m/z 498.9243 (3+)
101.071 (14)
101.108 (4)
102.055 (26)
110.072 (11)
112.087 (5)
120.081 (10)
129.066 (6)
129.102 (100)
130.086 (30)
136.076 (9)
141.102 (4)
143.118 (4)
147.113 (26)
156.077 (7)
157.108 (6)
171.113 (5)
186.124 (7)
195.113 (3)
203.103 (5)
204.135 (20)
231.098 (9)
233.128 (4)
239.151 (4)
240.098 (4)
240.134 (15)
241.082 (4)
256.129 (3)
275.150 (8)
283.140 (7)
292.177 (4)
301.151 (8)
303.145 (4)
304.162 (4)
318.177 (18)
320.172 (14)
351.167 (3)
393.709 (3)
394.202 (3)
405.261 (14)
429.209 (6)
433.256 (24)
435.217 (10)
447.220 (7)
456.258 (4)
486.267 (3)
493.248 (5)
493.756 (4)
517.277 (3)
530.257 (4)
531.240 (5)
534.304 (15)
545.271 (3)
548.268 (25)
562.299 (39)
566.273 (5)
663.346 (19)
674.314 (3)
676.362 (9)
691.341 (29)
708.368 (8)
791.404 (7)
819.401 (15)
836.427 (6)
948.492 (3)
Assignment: RYLEEQKTENGK, probability 0.99
PTMs: none; Error: +2.4 ppm; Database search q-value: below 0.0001; Organism: Mus musculus; Order not fixed by the main ion series: R1-Y2
What each peak is: {"101.071": "imm(Q)", "101.108": "imm(K)", "102.055": "imm(E)", "112.087": "imm(R-NH3)", "129.102": "y1-H2O", "130.086": "y1-NH3", "136.076": "imm(Y)", "147.113": "y1", "186.124": "y2-H2O", "203.103": "TE-CO internal", "204.135": "y2", "231.098": "TE internal", "292.177": "a2", "301.151": "y3-NH3", "303.145": "b2-NH3", "318.177": "y3", "320.172": "b2", "393.709": "y7-H2O^2", "394.202": "y7-NH3^2", "405.261": "a3", "429.209": "y4-H2O", "433.256": "b3", "447.220": "y4", "493.248": "p-NH3^3", "530.257": "y5-H2O", "531.240": "y5-NH3", "534.304": "a4", "545.271": "b4-NH3", "548.268": "y5", "562.299": "b4", "663.346": "a5", "674.314": "b5-NH3", "676.362": "y6", "691.341": "b5", "791.404": "a6", "819.401": "b6"}

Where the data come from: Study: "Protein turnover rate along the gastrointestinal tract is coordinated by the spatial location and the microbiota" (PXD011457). Species of origin: Mus musculus. The sample: fraction: SAX fraction pH 11. The protease used was trypsin. The peptide ions were fragmented by HCD.